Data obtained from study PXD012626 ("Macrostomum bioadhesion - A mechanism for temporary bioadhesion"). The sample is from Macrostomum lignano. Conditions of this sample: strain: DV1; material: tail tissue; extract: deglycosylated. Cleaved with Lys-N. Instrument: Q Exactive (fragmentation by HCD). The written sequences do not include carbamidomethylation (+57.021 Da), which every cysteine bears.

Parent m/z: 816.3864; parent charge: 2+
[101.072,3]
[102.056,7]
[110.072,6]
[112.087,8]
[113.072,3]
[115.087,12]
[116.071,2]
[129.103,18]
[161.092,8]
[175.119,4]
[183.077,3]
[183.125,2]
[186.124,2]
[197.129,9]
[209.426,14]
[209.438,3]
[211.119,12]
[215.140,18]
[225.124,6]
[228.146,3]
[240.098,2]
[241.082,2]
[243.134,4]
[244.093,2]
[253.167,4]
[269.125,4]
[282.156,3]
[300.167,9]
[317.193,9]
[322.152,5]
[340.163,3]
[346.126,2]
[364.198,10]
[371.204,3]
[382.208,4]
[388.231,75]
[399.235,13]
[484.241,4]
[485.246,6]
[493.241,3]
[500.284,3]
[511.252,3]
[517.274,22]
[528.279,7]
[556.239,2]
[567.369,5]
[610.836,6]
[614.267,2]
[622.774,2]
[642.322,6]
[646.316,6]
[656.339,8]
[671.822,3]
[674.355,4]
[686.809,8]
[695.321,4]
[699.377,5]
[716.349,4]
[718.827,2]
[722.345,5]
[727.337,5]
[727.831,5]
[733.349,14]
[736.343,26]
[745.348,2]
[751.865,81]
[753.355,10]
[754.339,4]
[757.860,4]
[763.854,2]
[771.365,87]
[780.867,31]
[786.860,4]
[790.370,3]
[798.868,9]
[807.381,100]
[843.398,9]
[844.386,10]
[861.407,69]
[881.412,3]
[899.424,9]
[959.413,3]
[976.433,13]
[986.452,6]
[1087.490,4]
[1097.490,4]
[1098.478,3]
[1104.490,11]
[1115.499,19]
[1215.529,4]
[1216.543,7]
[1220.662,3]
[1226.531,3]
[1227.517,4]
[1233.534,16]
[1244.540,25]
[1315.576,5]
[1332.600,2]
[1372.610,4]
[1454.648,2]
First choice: ELREQDQSEEARAA - 99%
Monoisotopic mass: 1630.7547 Da
Share of listed intensity explained: 76%
Cleavages seen: 12 of 13
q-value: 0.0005
Specificity: one end was not made by the enzyme
Order taken from the database: none
Fragment matches: [(101.072, "immonium Q"), (102.056, "a1"), (112.087, "immonium R-NH3"), (161.092, "y2"), (215.140, "a2"), (225.124, "b2-H2O"), (228.146, "internal AR"), (243.134, "b2"), (244.093, "internal QD"), (300.167, "y3-NH3"), (317.193, "y3"), (346.126, "internal SEE"), (371.204, "y4-NH3"), (382.208, "b3-NH3"), (388.231, "y4"), (399.235, "b3"), (500.284, "a4"), (511.252, "b4-NH3"), (517.274, "y5"), (528.279, "b4"), (614.267, "b10-NH3 2+"), (622.774, "b10 2+"), (646.316, "y6"), (656.339, "b5"), (686.809, "y12-NH3 2+"), (695.321, "y12 2+"), (727.337, "b12-H2O 2+"), (727.831, "b12-NH3 2+"), (733.349, "y7"), (736.343, "b12 2+"), (751.865, "y13 2+"), (753.355, "b6-H2O"), (754.339, "b6-NH3"), (771.365, "b6"), (807.381, "parent-H2O 2+"), (843.398, "y8-H2O"), (844.386, "y8-NH3"), (861.407, "y8"), (881.412, "b7-H2O"), (899.424, "b7"), (959.413, "y9-NH3"), (976.433, "y9"), (986.452, "b8"), (1097.490, "b9-H2O"), (1098.478, "b9-NH3"), (1104.490, "y10"), (1115.499, "b9"), (1215.529, "y11-H2O"), (1216.543, "a10"), (1226.531, "b10-H2O"), (1227.517, "b10-NH3"), (1233.534, "y11"), (1244.540, "b10"), (1315.576, "b11"), (1372.610, "y12-NH3"), (1454.648, "b12-NH3")]